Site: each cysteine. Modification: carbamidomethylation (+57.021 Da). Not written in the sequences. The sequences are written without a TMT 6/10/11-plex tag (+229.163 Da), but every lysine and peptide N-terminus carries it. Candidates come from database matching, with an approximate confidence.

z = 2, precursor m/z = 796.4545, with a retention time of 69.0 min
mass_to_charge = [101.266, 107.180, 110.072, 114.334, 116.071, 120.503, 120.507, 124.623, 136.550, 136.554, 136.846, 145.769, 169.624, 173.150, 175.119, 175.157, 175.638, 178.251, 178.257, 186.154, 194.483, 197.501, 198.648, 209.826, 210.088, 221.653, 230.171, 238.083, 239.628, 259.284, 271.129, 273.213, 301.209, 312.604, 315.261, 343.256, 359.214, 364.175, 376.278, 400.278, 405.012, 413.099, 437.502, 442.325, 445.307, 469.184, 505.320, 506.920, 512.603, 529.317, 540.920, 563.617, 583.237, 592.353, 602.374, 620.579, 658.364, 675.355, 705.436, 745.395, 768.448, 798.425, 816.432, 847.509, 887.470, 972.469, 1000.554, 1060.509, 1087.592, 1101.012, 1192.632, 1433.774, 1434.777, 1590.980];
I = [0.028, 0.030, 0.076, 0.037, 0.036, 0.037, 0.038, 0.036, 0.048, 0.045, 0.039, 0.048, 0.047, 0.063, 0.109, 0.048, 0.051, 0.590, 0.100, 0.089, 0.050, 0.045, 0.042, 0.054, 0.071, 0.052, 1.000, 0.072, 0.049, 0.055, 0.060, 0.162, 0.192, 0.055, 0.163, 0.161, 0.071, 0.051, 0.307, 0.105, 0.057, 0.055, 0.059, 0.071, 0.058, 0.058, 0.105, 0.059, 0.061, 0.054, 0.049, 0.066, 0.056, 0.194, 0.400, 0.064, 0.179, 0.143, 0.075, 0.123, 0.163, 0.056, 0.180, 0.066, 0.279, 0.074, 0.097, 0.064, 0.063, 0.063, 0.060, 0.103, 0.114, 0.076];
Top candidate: AVQ(deam)ESAAISEK
Confidence in the match: secure
Alternative assignments: nothing close
Modifications: deamidation on Q3 | Molecular formula: C63[13C]8H120N14[15N]2O24 | Bond coverage: 10 of 10 | Source protein: Alanine--tRNA ligase (alaS, Q24UT2) | Position in protein: 437-447 | Observed mass: 1590.894 Da | Order not shown by the fragments: none
Annotated peaks:
  230.171 whole tag
  273.213 a1+
  301.209 b1+
  376.278 y1+
  400.278 b2+
  505.320 y2+
  529.317 b3+
  592.353 y3+
  658.364 b4+
  705.436 y4+
  745.395 b5+
  798.425 b6-H2O+
  816.432 b6+
  847.509 y6+
  887.470 b7+
  1000.554 b8+
  1087.592 b9+
  1192.632 y9+

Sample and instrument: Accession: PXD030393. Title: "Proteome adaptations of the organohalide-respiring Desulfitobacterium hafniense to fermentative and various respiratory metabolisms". Sampled organism(s): Desulfitobacterium hafniense DCB-2. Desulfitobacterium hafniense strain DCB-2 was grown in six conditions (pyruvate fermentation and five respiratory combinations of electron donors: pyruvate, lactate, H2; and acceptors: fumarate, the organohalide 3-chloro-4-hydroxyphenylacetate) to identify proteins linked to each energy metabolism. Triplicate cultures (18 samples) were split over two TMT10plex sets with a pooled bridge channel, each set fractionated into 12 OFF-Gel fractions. Conditions of this sample: strain: DCB-2; material: cells; extract: OFF-Gel peptide fraction; fraction: 01. Peptides were generated by digestion with trypsin. Measured on Orbitrap Fusion Lumos (HCD).